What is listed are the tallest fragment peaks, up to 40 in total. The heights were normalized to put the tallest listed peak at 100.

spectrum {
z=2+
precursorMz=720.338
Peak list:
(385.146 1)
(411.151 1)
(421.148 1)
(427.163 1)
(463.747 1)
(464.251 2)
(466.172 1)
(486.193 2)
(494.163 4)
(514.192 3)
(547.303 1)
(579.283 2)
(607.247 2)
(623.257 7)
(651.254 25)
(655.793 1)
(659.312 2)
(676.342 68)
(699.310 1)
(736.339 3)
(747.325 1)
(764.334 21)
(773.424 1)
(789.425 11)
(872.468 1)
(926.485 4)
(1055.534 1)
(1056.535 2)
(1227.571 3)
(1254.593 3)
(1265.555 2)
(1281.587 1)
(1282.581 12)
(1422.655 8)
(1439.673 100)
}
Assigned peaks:
y5 579.283
y6 676.342
y7 789.425
y8 926.485
y8²⁺ 463.747
y9 1055.534
y11 1227.571
b3 385.146
b4 514.192
b5 651.254
b6 764.334
b11 1265.555
y6-NH3 659.312
a5 623.257
a6 736.339
precursor 1439.673
y9 M+1 1056.535
Peptide: [Delta:H(2)C(2)]-WGDEHIPGSPYR
Confidence in the match: probable
PTMs: an acetaldehyde adduct on the N-terminus
Theoretical neutral mass: 1438.6630 Da
Backbone bonds with an ion: 7 of 11
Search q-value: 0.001
Protein's organism: Homo sapiens
Measured neutral mass: 1438.661 Da
Residues whose order the peaks leave open: G2-D3, G8-Y11

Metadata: The biological source of the sample is Homo sapiens. For digestion, trypsin was used. For these measurements the instrument was timsTOF Pro. Where isotope peaks gave a fragment's charge, it was converted to its singly charged m/z.